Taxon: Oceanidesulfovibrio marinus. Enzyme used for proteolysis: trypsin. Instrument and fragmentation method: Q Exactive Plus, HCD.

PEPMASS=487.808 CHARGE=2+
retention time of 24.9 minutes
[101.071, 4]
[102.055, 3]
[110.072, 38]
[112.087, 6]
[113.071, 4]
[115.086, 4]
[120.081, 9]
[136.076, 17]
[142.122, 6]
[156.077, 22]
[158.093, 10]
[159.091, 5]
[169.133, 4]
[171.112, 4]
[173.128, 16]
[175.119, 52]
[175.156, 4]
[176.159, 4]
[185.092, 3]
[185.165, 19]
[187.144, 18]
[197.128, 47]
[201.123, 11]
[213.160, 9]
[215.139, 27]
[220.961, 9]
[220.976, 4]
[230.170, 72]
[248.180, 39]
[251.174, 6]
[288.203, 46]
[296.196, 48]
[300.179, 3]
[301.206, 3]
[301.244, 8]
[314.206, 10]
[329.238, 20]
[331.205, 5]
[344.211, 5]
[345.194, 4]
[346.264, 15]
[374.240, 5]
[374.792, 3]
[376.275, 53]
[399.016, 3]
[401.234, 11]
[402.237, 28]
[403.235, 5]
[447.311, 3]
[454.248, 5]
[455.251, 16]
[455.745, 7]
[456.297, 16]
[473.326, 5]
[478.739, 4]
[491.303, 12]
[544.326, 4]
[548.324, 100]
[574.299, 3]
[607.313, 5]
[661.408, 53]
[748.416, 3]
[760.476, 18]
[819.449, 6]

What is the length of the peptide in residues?
It contains 7 residues.

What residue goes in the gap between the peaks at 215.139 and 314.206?
It works out to 99.067, which fits valine (V) (residue mass 99.068).

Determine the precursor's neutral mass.
M = (m/z − 1.00728) × 2 = 973.601 Da.

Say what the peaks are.
376.275 = y1 +K(+229.16), 491.303 = y2 +D, 548.324 = y3 +G, 661.408 = y4 +L, 331.205 = y4++, 760.476 = y5 +V, 215.139 = b2 +IT, 314.206 = b3 +V, 197.128 = b2-H2O, 296.196 = b3-H2O, 187.144 = a2, 230.170 = tag ion

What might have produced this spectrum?
1. ITVLGDK(+229.16) | 0.98

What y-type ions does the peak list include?
y1, y2, y3, y4 and y5.

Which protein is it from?
Peptidase M16 (E8L03_09480, A0ABX6NEW2), residues 961 to 967 (not unique: other genes encoding it, 1).